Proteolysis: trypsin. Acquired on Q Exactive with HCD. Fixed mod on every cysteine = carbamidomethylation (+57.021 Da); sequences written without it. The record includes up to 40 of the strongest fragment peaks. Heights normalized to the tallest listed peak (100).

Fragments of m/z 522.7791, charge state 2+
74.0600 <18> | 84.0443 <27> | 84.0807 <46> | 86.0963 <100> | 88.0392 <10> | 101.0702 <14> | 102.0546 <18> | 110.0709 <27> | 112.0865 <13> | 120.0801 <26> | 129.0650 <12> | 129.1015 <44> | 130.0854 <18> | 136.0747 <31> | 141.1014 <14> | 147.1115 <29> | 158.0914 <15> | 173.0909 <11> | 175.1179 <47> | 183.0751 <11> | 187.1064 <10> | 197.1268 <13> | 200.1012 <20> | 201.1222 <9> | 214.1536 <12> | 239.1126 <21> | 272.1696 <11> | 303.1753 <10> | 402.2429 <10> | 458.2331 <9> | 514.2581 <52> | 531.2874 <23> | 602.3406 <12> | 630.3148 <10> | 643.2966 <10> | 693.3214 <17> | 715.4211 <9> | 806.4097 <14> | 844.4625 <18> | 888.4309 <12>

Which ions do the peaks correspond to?
175.1179 [y1 +R]; 402.2429 [y4 +LGG]; 531.2874 [y5 +E]; 888.4309 [y8 +LED]; 514.2581 [b4]; 643.2966 [b5 +E]; 158.0914 [y1-NH3]; 84.0443 [immonium E-H2O]; 86.0963 [immonium L/I]; 88.0392 [immonium D]; 102.0546 [immonium E]; 112.0865 [immonium R-NH3]

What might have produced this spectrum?
#1 RLEDELGGR - 0.90

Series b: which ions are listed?
b4 and b5.

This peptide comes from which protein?
Vacuolar protein sorting-associated protein 16 homolog (Vps16, Q920Q4), residues 682 to 690.